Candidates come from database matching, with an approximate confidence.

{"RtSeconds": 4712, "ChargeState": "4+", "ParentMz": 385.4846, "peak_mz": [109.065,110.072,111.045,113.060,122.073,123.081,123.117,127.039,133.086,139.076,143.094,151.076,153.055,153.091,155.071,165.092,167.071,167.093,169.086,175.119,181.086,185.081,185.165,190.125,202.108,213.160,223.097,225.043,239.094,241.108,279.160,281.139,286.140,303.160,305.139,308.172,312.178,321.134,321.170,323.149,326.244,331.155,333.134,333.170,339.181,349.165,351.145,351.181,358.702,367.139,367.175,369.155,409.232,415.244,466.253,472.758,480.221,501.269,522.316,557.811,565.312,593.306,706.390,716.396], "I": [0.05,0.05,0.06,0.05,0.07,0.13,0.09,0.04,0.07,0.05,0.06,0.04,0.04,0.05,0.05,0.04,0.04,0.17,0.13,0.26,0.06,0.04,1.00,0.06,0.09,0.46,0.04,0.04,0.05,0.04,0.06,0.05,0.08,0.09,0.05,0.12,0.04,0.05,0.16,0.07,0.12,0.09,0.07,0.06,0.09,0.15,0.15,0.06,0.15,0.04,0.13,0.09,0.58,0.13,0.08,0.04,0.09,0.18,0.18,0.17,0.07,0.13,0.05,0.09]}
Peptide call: LVLVLGDLH[+57.0215]IPHR
Confidence: 90%
Modifications: carbamidomethylation on H9
Elemental formula: C71H119N21O17
Theoretical neutral mass: 1537.9093 Da
Backbone bonds with an ion: 11 of 12
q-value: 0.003
Protein match: Vacuolar protein sorting-associated protein 29 (VPS29, Q9UBQ0)
Protein positions: 2-14
Taxon: Homo sapiens
Observed mass: 1537.909 Da
Order taken from the database: L1-V2
Labelled peaks: a2+ 185.165, y3+ 409.232, b2+ 213.160, y1+ 175.119, y4+ 522.316, y8++ 501.269, y9++ 557.811, y5++ 358.702, y6++ 415.244, int. LH[+57.0215] 308.172, b3+ 326.244, y5+ 716.396, int. GDLH[+57.0215] 480.221, int. LGD 286.140, immonium H 110.072, y2+ 312.178, y7++ 472.758

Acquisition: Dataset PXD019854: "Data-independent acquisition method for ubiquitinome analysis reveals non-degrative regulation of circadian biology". The sample under study is from Homo sapiens. The sample: strain: U2OS; material: cells; treatment: MG132 (proteasome inhibitor); dose: 10 µM; time: 4 h; medium: DMEM with 10% fetal bovine serum; extract: diGly (K-ε-GG) antibody enrichment; fraction: pool P1. The proteins were cleaved with trypsin. Note that the data were acquired on Q Exactive with HCD fragmentation.